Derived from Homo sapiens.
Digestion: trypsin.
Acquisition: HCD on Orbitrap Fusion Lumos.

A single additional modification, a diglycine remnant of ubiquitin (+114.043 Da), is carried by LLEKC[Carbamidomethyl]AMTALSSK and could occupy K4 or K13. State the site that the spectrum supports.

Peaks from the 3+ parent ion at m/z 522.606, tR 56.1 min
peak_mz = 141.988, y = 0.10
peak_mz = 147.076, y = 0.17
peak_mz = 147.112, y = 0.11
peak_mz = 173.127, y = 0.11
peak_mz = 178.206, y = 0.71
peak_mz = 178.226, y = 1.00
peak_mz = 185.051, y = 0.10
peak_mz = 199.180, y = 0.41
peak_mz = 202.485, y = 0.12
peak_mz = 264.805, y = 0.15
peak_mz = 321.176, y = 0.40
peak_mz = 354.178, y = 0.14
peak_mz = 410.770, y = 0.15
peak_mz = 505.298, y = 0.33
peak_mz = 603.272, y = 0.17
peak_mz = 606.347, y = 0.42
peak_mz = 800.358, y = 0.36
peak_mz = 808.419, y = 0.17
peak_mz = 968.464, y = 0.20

The evidence from y3 at 321.176, y5 at 505.298 and y6 at 606.347 fits K4 and not K13. The site is K4, and the peptide is written LLEK[GG]C[Carbamidomethyl]AMTALSSK.

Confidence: 0.99
Marked peaks: y6 (606.347); a2 (199.180); y3 (321.176); y5 (505.298); y9 (968.464); y8 (808.419); y1 (147.112)